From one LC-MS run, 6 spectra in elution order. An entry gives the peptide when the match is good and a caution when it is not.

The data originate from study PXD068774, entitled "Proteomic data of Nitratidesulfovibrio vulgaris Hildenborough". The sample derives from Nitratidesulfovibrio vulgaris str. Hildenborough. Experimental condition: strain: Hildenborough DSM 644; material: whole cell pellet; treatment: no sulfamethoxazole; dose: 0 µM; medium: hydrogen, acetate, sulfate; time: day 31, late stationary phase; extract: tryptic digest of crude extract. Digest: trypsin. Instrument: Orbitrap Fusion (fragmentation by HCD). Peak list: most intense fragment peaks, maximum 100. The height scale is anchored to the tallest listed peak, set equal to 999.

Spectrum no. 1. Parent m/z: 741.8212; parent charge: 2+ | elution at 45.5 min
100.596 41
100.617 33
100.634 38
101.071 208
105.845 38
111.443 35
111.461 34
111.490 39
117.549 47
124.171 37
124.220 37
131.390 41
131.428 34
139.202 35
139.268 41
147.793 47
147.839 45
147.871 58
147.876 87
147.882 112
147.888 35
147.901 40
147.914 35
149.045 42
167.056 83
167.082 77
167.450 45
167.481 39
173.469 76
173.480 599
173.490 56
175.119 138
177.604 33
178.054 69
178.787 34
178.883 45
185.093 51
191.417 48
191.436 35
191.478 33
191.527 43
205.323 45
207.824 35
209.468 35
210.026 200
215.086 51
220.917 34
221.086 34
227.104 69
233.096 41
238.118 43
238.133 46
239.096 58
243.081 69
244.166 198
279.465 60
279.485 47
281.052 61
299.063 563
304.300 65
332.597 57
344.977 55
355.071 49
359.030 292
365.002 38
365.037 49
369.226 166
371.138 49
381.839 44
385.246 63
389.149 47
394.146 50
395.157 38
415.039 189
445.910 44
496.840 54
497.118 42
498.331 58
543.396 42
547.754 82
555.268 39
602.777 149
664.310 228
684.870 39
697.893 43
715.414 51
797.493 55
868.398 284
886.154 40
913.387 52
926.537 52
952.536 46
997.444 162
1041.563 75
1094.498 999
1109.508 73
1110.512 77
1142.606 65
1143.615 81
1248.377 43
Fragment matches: 175.119: y1+ +R, 664.310: y5+, 868.398: y7+ +GF, 997.444: y8+ +E, 1094.498: y9+ +P, 547.754: y9++, 389.149: b3+ +EMQ, 602.777: y10-H2O++, 243.081: b2-H2O+, 371.138: b3-H2O+, 233.096: a2+, 101.071: Imm-Q
Top candidate: EMQPEGFC[+57.0215]EISR (prob. 0.90)
Monoisotopic mass: 1481.6279 Da
Explained intensity: 28%
Neutral mass: 1481.628 Da

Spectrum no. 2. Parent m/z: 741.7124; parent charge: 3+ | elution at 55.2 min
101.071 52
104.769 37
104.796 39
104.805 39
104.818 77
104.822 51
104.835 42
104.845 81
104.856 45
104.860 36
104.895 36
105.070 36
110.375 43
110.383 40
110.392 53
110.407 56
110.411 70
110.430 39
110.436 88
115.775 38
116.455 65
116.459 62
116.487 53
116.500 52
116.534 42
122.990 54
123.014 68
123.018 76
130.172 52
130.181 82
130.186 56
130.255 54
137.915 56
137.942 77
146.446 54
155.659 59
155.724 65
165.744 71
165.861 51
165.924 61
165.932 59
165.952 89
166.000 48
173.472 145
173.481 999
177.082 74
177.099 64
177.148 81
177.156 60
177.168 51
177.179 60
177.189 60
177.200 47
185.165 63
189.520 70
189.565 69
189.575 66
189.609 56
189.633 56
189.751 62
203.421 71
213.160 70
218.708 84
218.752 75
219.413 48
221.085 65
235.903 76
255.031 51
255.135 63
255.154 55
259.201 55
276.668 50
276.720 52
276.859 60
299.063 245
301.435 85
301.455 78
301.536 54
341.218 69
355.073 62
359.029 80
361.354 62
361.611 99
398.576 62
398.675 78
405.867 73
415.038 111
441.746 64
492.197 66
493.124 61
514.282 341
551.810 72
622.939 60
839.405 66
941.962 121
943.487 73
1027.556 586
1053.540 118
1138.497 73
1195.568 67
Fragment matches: 1027.556: y10+, 514.282: y10++, 941.962: y19++, 213.160: b2+ +LV, 341.218: b3+ +Q, 185.165: a2+, 101.071: Imm-Q
Top candidate: LVQPEAGEDASVPGADVADKVR (prob. 0.60)
Neutral mass: 2222.115 Da

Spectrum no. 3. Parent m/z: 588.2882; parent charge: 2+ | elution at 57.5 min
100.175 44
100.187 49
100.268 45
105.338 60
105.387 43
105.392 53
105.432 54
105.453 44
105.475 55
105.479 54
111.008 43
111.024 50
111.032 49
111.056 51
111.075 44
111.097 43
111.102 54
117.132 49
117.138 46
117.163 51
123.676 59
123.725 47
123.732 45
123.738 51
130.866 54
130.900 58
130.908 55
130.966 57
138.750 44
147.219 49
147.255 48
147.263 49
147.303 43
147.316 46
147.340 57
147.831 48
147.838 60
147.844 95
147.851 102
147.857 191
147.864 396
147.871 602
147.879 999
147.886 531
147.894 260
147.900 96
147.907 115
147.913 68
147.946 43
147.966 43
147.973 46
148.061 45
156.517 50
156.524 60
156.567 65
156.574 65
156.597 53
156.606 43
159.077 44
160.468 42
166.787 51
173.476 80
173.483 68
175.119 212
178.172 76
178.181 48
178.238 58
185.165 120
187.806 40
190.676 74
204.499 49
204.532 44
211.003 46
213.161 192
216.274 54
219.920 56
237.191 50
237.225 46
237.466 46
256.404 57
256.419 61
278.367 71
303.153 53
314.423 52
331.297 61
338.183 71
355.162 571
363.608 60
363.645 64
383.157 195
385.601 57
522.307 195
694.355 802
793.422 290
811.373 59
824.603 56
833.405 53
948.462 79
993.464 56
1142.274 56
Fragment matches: 175.119: y1+ +R, 522.307: y4+ +TFV, 694.355: y6+ +GD, 793.422: y7+ +V, 383.157: b4+, 355.162: a4+
Top candidate: [-17.0265]-QGDVVGDTFVR (prob. 0.90)
Monoisotopic mass: 1174.5619 Da
Explained intensity: 22%
Neutral mass: 1174.562 Da

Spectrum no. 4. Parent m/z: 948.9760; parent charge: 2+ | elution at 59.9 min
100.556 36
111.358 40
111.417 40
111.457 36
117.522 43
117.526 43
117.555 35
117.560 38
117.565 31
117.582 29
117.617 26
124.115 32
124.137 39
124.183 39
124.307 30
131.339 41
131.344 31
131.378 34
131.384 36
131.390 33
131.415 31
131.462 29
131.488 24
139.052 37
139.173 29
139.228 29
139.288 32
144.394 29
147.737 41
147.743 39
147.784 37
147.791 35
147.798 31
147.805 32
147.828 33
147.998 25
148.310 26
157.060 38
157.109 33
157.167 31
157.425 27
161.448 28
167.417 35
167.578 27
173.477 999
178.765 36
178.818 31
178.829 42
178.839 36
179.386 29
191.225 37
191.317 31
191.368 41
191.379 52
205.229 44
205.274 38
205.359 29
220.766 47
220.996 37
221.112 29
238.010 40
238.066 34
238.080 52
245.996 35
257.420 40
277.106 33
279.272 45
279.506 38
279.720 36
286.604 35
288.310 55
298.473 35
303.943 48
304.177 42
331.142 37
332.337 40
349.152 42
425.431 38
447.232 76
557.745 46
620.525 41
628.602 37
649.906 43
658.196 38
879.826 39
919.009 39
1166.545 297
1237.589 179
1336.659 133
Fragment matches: 447.232: y4+, 1166.545: y11+, 1237.589: y12+ +A, 1336.659: y13+ +V, 349.152: b3+ +FNS, 157.109: y1-H2O+, 331.142: b3-H2O+
Top candidate: FNSVIVAPTGSYVDTGNR (prob. 0.90)
Monoisotopic mass: 1895.9377 Da
Explained intensity: 17%
Neutral mass: 1895.937 Da

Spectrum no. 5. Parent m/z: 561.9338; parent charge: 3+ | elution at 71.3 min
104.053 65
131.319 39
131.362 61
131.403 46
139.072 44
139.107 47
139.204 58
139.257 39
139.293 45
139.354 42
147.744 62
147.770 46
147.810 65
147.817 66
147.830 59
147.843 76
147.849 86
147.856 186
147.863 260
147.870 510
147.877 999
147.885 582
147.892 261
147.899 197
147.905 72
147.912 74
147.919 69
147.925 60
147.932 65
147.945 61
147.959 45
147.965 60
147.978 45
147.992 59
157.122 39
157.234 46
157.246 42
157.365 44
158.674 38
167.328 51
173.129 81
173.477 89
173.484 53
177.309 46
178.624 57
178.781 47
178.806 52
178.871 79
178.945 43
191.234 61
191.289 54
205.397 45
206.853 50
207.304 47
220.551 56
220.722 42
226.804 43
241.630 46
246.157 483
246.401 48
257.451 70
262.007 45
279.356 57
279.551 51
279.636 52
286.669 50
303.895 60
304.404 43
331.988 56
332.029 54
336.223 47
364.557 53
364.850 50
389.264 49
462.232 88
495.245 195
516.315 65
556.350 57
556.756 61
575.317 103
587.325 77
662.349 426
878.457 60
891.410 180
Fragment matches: 246.157: y2+ +AR, 462.232: y4+ +TD, 575.317: y5+ +I, 662.349: y6+ +S, 587.325: b5+, 891.410: b8+ +C[+57.0215]SG, 104.053: Imm-M
Top candidate: KIDMVC[+57.0215]SGMSITDAR (prob. 0.90)
Monoisotopic mass: 1682.7790 Da
Explained intensity: 17%
Neutral mass: 1682.780 Da

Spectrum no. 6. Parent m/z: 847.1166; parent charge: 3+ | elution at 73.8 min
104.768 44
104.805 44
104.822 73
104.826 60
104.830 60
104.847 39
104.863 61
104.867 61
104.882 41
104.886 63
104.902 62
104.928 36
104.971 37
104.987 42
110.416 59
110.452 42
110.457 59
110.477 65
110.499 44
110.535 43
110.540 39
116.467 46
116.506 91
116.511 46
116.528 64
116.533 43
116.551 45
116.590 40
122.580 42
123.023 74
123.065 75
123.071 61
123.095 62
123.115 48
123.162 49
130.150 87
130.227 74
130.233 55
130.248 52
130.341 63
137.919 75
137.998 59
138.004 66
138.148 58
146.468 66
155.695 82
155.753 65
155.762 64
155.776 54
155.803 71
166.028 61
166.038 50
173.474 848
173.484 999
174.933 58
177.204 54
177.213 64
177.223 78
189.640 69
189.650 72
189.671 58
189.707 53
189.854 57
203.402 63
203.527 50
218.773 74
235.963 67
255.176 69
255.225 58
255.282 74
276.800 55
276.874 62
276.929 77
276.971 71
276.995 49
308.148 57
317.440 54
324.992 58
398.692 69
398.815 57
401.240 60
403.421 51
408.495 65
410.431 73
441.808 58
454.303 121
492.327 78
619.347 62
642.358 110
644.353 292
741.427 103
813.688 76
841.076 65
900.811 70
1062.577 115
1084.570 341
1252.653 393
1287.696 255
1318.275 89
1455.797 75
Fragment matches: 1062.577: y10+, 1287.696: y12+ +PQ, 644.353: y12++, 1455.797: y14+ +PA, 642.358: b6+, 741.427: b7+ +V, 1084.570: b10+ +VED, 1252.653: b12+ +PA
Top candidate: TRDVAVVVEDPAPQTTDTAVTVVR (prob. 0.60)
Neutral mass: 2538.328 Da